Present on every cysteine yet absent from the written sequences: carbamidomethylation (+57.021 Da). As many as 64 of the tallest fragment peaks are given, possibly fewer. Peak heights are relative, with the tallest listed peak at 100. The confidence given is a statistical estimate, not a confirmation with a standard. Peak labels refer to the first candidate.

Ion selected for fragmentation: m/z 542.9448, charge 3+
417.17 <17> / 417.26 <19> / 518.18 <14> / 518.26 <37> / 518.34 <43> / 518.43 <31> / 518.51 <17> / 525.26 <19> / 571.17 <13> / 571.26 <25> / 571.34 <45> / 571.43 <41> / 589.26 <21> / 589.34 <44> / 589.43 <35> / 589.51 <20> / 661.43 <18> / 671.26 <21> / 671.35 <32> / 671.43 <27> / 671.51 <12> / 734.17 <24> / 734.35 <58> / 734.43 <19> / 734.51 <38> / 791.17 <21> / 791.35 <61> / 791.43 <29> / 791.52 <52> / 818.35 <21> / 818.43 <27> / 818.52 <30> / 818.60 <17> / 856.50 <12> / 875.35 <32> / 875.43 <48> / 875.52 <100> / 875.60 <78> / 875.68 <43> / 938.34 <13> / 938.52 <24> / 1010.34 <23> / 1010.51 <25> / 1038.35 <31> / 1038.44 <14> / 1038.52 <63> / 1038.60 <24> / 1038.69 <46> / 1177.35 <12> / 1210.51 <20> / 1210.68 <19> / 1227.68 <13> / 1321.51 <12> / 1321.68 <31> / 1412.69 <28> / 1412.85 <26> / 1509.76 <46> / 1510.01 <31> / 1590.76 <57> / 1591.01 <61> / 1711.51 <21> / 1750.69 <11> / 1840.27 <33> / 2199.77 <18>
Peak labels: y3 +ELR (417.26), y4 +T (518.34), y5 +A (589.34), b6 (671.35), b7 +F (818.52), b8 +G (875.52), b9 +Y (1038.52), b11 +AT (1210.51), y5-H2O (571.26), y6-H2O (734.43), y7-H2O (791.43), y8-H2O (938.52), y12-H2O (1412.69), b12-H2O++ (661.43)
Peptide: VPLTEMFGYATELR, 0.90
Modified residues: none | Calculated monoisotopic mass: 1625.8123 Da | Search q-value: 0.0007 | Precursor neutral mass: 1625.813 Da | Order taken from the database: V1-M6, E12-R14

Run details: The study's record names Mycoplasmoides genitalium G37 and Mycoplasma mycoides subsp. capri str. GM12. Digested with trypsin. For these measurements the instrument was LTQ Orbitrap Velos Pro. The fragment scans are low resolution (about ±0.5 m/z).